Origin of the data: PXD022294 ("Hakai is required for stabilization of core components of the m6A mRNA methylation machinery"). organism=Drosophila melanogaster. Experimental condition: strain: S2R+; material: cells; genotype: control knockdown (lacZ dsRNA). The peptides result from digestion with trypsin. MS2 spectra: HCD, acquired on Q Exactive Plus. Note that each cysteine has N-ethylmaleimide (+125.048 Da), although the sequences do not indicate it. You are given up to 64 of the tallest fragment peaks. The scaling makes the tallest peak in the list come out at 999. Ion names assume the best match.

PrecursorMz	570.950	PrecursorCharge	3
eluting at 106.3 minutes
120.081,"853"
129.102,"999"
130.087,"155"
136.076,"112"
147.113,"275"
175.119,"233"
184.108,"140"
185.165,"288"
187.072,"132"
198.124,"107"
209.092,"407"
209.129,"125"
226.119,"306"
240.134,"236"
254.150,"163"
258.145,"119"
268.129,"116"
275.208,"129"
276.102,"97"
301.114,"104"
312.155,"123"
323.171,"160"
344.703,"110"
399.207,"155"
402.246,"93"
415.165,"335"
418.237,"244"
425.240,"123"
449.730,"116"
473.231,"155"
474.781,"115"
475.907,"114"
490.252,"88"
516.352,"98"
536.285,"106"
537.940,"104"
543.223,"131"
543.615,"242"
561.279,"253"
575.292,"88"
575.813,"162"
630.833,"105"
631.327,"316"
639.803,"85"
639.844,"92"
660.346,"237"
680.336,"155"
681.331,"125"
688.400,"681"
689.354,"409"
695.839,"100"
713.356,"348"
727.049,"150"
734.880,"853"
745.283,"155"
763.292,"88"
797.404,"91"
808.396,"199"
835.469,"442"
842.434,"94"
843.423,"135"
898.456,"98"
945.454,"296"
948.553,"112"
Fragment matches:
147.113 y1
275.208 y2
516.352 y4
688.400 y6
344.703 y6^2
835.469 y7
418.237 y7^2
948.553 y8
474.781 y8^2
575.813 y10^2
639.844 y11^2
713.356 y12^2
475.907 y12^3
187.072 b2
763.292 b7
129.102 y1-H2O
130.087 y1-NH3
630.833 y11-H2O^2
631.327 y11-NH3^2
268.129 b3-H2O
415.165 b4-H2O
543.223 b5-H2O
745.283 b7-H2O
258.145 a3
301.114 int. GDQ
120.081 imm(F)
Peptide candidates:
  EGVM[Oxidation]QSDLFGDQLKK	99%
Bonds covered: 10 of 14; Source protein: Glutamate synthase [NADH] (Glts, M9NFH8); Organism: Drosophila melanogaster; Measured neutral mass: 1709.828 Da; Residues whose order the peaks leave open: E1-G2, S6-D7, G10-D11, Q12-L13
Probably mixed in: NKPVDLVHQYDNLR, charge 3, m/z 570.97; its peaks: y1 175.119, y3 402.246, y5 680.336, y6 808.396, y7 945.454